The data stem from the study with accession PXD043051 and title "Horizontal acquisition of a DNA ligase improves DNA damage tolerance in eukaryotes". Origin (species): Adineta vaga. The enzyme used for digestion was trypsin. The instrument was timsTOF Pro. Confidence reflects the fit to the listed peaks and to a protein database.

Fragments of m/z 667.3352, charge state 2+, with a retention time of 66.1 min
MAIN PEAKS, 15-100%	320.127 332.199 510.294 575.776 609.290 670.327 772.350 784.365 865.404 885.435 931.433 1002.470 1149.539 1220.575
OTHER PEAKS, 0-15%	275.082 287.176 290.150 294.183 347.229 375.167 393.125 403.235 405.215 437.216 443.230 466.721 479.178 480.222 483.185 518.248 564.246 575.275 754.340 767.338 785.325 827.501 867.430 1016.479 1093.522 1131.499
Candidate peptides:
#1 IAFAFNC(cam)YSLK [confident]
PTMs: carbamidomethylation on C7
Formula: C63H92N14O16S
Calculated mass: 1332.6536 Da
Mass error: +1.7 ppm
Cleavages seen: 8 of 10
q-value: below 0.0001
Order not shown by the fragments: S9-K11
Marked peaks: 931.433 [y(7)] | 1002.470 [y(8)] | 784.365 [y(6)] | 1149.539 [y(9)] | 670.327 [y(5)] | 1220.575 [y(10)] | 510.294 [y(4)] | 332.199 [b(3)] | 347.229 [y(3)] | 575.275 [y(9)++] | 290.150 [AFA internal] | 437.216 [AFAF internal] | 403.235 [b(4)] | 767.338 [y(6)-NH3] | 480.222 [FAFN internal] | 275.082 [NC(cam) internal]
Another precursor seems to contribute: GFDMIYGEEFK, charge 2, m/z 668.30; its peaks: 294.183 [y(2)] | 320.127 [b(3)] | 564.246 [b(5)] | 609.290 [y(5)] | 772.350 [y(6)] | 885.435 [y(7)] | 1016.479 [y(8)] | 1131.499 [y(9)]